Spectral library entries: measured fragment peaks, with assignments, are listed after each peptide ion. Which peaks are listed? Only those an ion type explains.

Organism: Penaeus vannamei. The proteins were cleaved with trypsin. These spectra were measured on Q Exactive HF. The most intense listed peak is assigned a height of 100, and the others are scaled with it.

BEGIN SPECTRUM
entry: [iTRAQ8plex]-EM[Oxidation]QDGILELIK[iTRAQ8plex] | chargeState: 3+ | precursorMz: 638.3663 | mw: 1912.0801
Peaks
mass=102.055, height=5 "imm E"
mass=199.181, height=8 "int IL-CO"
mass=215.140, height=12 "int LE-CO"
mass=227.175, height=4 "int IL"
mass=243.134, height=29 "int LE"
mass=282.704, height=5 "y2++"
mass=305.210, height=11 "tag ion"
mass=356.219, height=6 "int ILE"
mass=434.253, height=19 "b1"
mass=451.317, height=100 "y1"
mass=564.401, height=56 "y2"
mass=581.290, height=10 "b2"
mass=677.485, height=23 "y3"
mass=709.349, height=5 "b3"
mass=760.374, height=4 "b4-CH4SO"
mass=788.518, height=4 "y4-H2O"
mass=806.528, height=14 "y4"
mass=817.400, height=9 "b5-CH4SO"
mass=824.375, height=11 "b4"
mass=881.397, height=52 "b5"
mass=919.614, height=7 "y5"
mass=930.483, height=9 "b6-CH4SO"
mass=966.487, height=11 "a6"
mass=976.474, height=3 "b6-H2O"
mass=994.481, height=58 "b6"
mass=1043.571, height=3 "b7-CH4SO"
mass=1107.567, height=8 "b7"
mass=1172.616, height=5 "b8-CH4SO"
mass=1236.606, height=13 "b8"
mass=1349.695, height=2 "b9"
END SPECTRUM
Probability: 0.99

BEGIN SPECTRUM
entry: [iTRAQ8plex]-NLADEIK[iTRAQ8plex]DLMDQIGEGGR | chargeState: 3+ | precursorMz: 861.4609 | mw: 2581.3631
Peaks
mass=102.055, height=11 "imm E"
mass=175.120, height=24 "y1"
mass=244.093, height=9 "int GEG"
mass=289.162, height=29 "y3"
mass=419.251, height=43 "b1"
mass=475.227, height=19 "y5"
mass=504.346, height=9 "a2"
mass=532.336, height=21 "b2"
mass=588.314, height=17 "y6"
mass=603.378, height=16 "b3"
mass=698.362, height=11 "y7-H2O"
mass=699.346, height=17 "y7-NH3"
mass=716.369, height=100 "y7"
mass=718.400, height=35 "b4"
mass=754.432, height=30 "b8++"
mass=810.979, height=14 "b9++"
mass=831.395, height=39 "y8"
mass=847.450, height=24 "b5"
mass=855.786, height=15 "p-NH3+++"
mass=934.008, height=29 "b11++"
mass=960.537, height=12 "b6"
mass=962.431, height=14 "y9"
mass=1075.524, height=24 "y10"
mass=1190.554, height=13 "y11"
END SPECTRUM
Probability: 0.99

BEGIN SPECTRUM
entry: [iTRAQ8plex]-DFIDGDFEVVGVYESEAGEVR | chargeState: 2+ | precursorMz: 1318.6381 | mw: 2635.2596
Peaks
mass=136.076, height=3 "imm Y"
mass=158.092, height=3 "y1-NH3"
mass=175.119, height=22 "y1"
mass=257.160, height=4 "y2-NH3"
mass=274.187, height=25 "y2"
mass=293.112, height=3 "int YE"
mass=420.237, height=100 "b1"
mass=460.251, height=5 "y4"
mass=531.288, height=18 "y5"
mass=539.310, height=18 "a2"
mass=567.305, height=36 "b2"
mass=652.394, height=10 "a3"
mass=680.389, height=18 "b3"
mass=747.362, height=17 "y7"
mass=795.416, height=41 "b4"
mass=852.436, height=3 "b5"
mass=876.400, height=5 "y8"
mass=967.464, height=23 "b6"
mass=1039.468, height=13 "y9"
mass=1114.536, height=6 "b7"
mass=1138.532, height=4 "y10"
mass=1195.557, height=20 "y11"
mass=1215.581, height=3 "a8"
mass=1243.576, height=14 "b8"
mass=1294.627, height=11 "y12"
mass=1309.629, height=4 "p-H2O++"
mass=1342.646, height=9 "b9"
mass=1393.692, height=7 "y13"
mass=1441.706, height=5 "b10"
mass=1522.743, height=4 "y14"
mass=1597.792, height=3 "b12"
mass=1669.805, height=13 "y15"
mass=1841.863, height=14 "y17"
mass=1956.881, height=6 "y18"
mass=2217.054, height=4 "y20"
END SPECTRUM
Probability: 0.99

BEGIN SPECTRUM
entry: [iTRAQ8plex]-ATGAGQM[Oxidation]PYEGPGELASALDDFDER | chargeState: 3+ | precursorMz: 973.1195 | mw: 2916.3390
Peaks
mass=136.075, height=64 "imm Y"
mass=175.119, height=62 "y1"
mass=284.123, height=51 "int EGP"
mass=304.161, height=100 "y2"
mass=341.143, height=20 "y5++"
mass=376.244, height=48 "b1"
mass=390.167, height=29 "int PYE"
mass=447.185, height=19 "int PYEG"
mass=566.257, height=41 "y4"
mass=681.278, height=37 "y5"
mass=790.430, height=80 "b6"
mass=796.303, height=26 "y6"
mass=873.477, height=34 "b7-CH4SO"
mass=909.392, height=32 "y7"
mass=937.468, height=100 "b7"
mass=980.429, height=31 "y8"
mass=1067.461, height=53 "y9"
mass=1138.501, height=55 "y10"
mass=1251.594, height=28 "y11"
END SPECTRUM
Probability: 0.99

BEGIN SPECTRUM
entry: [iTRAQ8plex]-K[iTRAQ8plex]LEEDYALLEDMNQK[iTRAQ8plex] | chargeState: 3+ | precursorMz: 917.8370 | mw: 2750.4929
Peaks
mass=136.076, height=5 "imm Y"
mass=305.210, height=12 "tag ion"
mass=369.258, height=11 "b1++"
mass=425.799, height=5 "b2++"
mass=451.316, height=23 "y1"
mass=490.322, height=13 "b3++"
mass=554.842, height=8 "b4++"
mass=562.350, height=6 "y2-NH3"
mass=579.374, height=6 "y2"
mass=612.357, height=67 "b5++"
mass=693.415, height=17 "y3"
mass=693.888, height=43 "b6++"
mass=720.404, height=4 "b7-H2O++"
mass=729.407, height=100 "b7++"
mass=737.510, height=6 "b1"
mass=785.950, height=47 "b8++"
mass=824.458, height=12 "y4"
mass=842.496, height=8 "b9++"
mass=907.018, height=7 "b10++"
mass=912.166, height=4 "p-NH3+++"
mass=922.468, height=3 "y5-NH3"
mass=939.486, height=17 "y5"
mass=964.527, height=16 "b11++"
mass=1050.525, height=3 "y6-H2O"
mass=1051.509, height=4 "y6-NH3"
mass=1068.530, height=17 "y6"
mass=1181.615, height=13 "y7"
mass=1223.705, height=6 "b5"
mass=1294.693, height=5 "y8"
mass=1386.787, height=3 "b6"
mass=1457.802, height=5 "b7"
mass=1528.792, height=2 "y10"
mass=1570.897, height=3 "b8"
END SPECTRUM
Probability: 0.99